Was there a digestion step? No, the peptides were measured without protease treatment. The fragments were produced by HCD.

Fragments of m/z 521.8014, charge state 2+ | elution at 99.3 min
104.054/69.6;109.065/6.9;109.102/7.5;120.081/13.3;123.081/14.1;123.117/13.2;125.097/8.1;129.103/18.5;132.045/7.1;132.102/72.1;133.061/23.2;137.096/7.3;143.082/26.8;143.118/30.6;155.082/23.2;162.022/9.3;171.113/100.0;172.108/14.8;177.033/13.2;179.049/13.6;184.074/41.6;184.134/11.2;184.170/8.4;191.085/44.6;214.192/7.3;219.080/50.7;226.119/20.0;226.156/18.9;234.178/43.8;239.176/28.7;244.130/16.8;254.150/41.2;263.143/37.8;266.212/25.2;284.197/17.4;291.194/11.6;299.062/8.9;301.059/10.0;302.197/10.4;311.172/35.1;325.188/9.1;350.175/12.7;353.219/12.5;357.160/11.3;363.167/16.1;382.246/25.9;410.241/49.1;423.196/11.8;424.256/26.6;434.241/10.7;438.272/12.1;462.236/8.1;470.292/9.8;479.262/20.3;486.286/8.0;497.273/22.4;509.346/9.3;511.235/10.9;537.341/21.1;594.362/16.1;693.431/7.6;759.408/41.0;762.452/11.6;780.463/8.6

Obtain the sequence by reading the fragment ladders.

The precursor, m/z 521.8014 with charge state 2+, has neutral mass 1041.588 Da.

The y series goes from the C-terminus, and its starting value is water plus a proton (19.018):
y1 132.102: +113.084 = L/I
y2 263.143: +131.041 = M
y3 350.175: +87.032 = S
y 759.408: +409.233 = an unresolved gap
From: last y ion; to: whole peptide (MH+); difference: 283.19 = an unresolved gap

From the N-terminus, the b series, with one proton (1.007) as its origin:
b2 171.113: +170.106 = possibly A + V, or G + L/I
b3 284.197: +113.084 = L/I
b5 438.272: +154.075 = possibly G + P
b6 537.341: +99.069 = V
b7 594.362: +57.021 = G
b8 693.431: +99.069 = V
b9 780.463: +87.032 = S
Remainder from the last b ion to MH+ minus water: 244.12 = possibly F + P, or L/I + M

Result: (170.106 Da)L(154.075 Da)VGVSML, incomplete where a mass is shown. Mass does not tell L from I, so L stands for either.

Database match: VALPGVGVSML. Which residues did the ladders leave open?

VA weighs 170.106, for the gap of 170.106.
PG weighs 154.074, for the gap of 154.075.
Total: 1041.589 Da calculated, 1041.588 Da from the precursor.

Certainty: 99%
Fragment matches:
- Imm-M, 104.054
- y1, 132.102
- a2, 143.118
- b2, 171.113
- int GVS-H2O, 226.119
- int GVS, 244.130
- int PGV, 254.150
- y2, 263.143
- b3, 284.197
- int PGVG, 311.172
- y3, 350.175
- int PGVGV, 410.241
- b5, 438.272
- int PGVGVS, 497.273
- a6, 509.346
- b6, 537.341
- b7, 594.362
- b8, 693.431
- y8, 759.408
- b9-H2O, 762.452
- b9, 780.463